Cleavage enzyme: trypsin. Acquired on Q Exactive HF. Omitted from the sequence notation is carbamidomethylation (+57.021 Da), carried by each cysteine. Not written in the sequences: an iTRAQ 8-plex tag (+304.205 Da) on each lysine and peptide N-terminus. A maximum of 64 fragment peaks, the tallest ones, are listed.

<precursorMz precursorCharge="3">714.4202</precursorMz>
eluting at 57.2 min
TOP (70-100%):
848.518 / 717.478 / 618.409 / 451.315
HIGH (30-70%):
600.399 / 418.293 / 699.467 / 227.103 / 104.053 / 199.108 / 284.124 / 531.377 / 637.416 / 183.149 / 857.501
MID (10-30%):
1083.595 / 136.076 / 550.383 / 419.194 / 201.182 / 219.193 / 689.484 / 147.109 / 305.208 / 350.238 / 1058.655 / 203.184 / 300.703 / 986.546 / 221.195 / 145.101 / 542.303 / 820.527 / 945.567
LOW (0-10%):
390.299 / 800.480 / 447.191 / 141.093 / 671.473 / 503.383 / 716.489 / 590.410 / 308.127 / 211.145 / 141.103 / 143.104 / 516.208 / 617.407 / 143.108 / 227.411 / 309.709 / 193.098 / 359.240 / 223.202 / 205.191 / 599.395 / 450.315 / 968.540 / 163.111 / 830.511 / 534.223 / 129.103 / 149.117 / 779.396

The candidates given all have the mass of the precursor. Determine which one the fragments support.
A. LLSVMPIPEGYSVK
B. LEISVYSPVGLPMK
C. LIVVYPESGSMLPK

Select A (LLSVMPIPEGYSVK). Match counts for b and y ions: 15 for A, 2 for B and 3 for C.

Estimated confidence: 99%
Annotated peaks: immonium M (104.05); immonium Y (136.08); int PI-CO (183.15); int PE-CO (199.11); int PI (211.15); int PE (227.10); int PEG (284.12); a(1) (390.30); b(1) (418.29); y(1) (451.32); a(2) (503.38); b(2) (531.38); y(7)^2 (542.30); y(2) (550.38); a(3) (590.41); b(3)-H2O (600.40); b(3) (618.41); y(3) (637.42); a(4) (689.48); b(4)-H2O (699.47); b(4) (717.48); y(4) (800.48); a(5) (820.53); b(5)-H2O (830.51); b(5) (848.52); y(5) (857.50); b(6) (945.57); y(6)-H2O (968.54); y(6) (986.55); b(7) (1058.66); y(7) (1083.60)